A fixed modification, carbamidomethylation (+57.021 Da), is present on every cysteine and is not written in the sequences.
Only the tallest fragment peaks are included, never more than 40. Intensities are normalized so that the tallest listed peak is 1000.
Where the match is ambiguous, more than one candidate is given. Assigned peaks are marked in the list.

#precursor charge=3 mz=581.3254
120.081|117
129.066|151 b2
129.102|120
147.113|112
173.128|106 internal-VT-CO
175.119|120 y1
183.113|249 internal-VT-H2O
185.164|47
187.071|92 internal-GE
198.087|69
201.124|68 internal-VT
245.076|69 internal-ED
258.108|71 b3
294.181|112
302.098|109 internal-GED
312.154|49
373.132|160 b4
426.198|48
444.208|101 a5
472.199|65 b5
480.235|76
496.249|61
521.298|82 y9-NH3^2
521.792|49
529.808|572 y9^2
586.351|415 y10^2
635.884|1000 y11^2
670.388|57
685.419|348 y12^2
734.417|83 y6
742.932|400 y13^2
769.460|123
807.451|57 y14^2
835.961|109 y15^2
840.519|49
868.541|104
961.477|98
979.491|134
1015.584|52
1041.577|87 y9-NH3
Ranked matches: {"AGEDVVIPARPVTVYR": "very high, 99%"}
Mods: none; Chemical formula: C78H128N22O23; Cleavages seen: 9 of 15; Order not shown by the fragments: P8-R10, P11-Y15

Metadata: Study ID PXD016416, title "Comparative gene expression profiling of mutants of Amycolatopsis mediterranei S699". The sample comes from Amycolatopsis mediterranei S699. The sample: material: cells. Protease for the digest: trypsin. Instrument for these spectra: Q Exactive.